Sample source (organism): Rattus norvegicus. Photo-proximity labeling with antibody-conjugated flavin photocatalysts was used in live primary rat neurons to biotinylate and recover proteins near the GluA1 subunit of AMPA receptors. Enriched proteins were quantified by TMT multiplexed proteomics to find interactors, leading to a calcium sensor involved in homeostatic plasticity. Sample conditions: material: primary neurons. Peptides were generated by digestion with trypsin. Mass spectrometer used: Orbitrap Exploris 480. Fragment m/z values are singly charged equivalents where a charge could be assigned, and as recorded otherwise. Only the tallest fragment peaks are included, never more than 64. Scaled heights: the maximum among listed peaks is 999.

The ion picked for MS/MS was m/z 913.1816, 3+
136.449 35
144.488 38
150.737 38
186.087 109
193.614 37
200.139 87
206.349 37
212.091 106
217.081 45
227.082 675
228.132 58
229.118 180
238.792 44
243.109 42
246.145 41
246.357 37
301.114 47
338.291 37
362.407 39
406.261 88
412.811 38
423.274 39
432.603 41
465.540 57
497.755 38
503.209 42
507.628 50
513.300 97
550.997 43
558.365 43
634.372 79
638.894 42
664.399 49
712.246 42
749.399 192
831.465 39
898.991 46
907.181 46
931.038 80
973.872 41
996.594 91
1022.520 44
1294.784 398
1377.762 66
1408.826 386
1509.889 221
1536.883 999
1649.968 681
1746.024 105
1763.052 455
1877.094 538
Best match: [TMTpro]-TIDDLK[TMTpro]NQILNLTTDNANI - 99%
Modifications: a TMTpro tag on the N-terminus and a TMTpro tag on K6
Formula: C106[13C]14H203N27[15N]4O40
Intensity explained: 65%
Cleavages seen: 10 of 18
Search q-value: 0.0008
Species: Homo sapiens
Matched peaks: 186.087: internal NA, 217.081: internal TD, 228.132: y2-H2O, 229.118: y2-NH3, 243.109: internal NQ, 246.145: y2, 301.114: internal DNA, 406.261: b1, 634.372: b3, 638.894: b6-H2O++, 749.399: b4, 907.181: prec-H2O+++, 1294.784: b6, 1408.826: b7, 1536.883: b8, 1649.968: b9, 1746.024: b10-NH3, 1763.052: b10, 1877.094: b11